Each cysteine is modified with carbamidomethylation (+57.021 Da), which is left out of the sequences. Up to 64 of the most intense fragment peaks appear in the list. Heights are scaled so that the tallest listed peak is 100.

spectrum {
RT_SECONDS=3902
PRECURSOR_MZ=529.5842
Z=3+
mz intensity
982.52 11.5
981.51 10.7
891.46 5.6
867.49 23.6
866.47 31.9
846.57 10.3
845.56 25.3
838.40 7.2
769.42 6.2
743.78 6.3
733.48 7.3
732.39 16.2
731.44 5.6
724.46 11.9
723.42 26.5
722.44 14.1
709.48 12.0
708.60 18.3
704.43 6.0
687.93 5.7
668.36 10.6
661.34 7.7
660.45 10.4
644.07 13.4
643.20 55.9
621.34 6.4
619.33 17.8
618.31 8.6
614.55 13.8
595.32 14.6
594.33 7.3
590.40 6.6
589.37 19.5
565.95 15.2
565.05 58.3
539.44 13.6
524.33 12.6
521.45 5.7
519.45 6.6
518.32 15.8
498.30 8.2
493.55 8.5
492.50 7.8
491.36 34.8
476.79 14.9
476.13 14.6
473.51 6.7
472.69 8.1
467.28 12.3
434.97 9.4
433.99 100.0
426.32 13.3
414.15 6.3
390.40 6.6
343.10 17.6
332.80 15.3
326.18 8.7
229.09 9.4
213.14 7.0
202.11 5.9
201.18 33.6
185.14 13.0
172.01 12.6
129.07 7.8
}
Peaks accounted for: 426.32 is y3 +HNR | 539.44 is y4 +I | 668.36 is y5 +E | 769.42 is y6 +T | 866.47 is y7 +P | 433.99 is y7^2 | 981.51 is y8 +D | 491.36 is y8^2 | 565.05 is y9^2 +F | 614.55 is y10^2 +V | 643.20 is y11^2 +G | 708.60 is y12^2 +M | 172.01 is b2 +GN | 521.45 is y4-18 | 343.10 is b4-17 | 589.37 is b6-17 | 704.43 is b7-17 | 590.40 is b6-17 isotope
Peptide: GNMGVFDPTEIHNR, very strong, 99%
Calculated monoisotopic mass: 1585.7307 Da; Bonds covered: 10 of 13; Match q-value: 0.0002; Protein: Protein cornichon homolog 4 (CNIH4, Q9P003); Residues: 91-104; Cleavage: one end was not made by the enzyme; Residues whose order the peaks leave open: G1-N2, H12-R14

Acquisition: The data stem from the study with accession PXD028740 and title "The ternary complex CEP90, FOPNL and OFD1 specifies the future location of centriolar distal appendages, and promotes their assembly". The sample material stems from Homo sapiens. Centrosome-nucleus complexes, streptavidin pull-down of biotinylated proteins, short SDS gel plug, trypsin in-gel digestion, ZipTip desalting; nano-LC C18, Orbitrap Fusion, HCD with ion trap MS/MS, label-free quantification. Protease: trypsin. Instrument: Orbitrap Fusion, CID. The fragment scans are low resolution (about ±0.5 m/z).